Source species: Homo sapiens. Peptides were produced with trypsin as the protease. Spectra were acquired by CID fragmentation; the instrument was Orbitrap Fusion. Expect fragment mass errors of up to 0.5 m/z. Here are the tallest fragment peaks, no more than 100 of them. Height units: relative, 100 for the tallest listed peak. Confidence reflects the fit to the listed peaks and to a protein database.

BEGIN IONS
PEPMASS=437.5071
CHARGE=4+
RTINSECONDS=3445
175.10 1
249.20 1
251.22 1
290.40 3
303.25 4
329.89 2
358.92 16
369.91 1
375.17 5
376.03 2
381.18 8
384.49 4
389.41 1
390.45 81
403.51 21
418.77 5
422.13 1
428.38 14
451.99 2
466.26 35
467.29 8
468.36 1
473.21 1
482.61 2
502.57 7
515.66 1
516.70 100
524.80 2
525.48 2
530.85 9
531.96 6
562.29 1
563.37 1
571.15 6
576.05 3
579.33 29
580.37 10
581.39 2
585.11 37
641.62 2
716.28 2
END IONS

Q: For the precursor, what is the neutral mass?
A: 1745.999 Da, found by subtracting 1.00728 from the m/z and multiplying the difference by 4.

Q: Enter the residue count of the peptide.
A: A total of 10 residues.

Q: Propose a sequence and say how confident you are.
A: (+229.16)-K(+229.16)AFPEHLYQR
Estimated probability: 99%

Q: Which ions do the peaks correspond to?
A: y(4)++ = 290.40, y(2) = 303.25, b(2)++ = 329.89, y(5)++ = 358.92, b(6)+++ = 390.45, b(3)++ = 403.51, b(7)+++ = 428.38, y(3) = 466.26, y(3) 13C = 467.29, b(5)++ = 516.70, y(4) = 579.33, y(4) 13C = 580.37, b(6)++ = 585.11, y(5) = 716.28

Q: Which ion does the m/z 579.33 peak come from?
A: At m/z 579.33: y(4), corresponding to the last 4 residues (LYQR), charge 1+.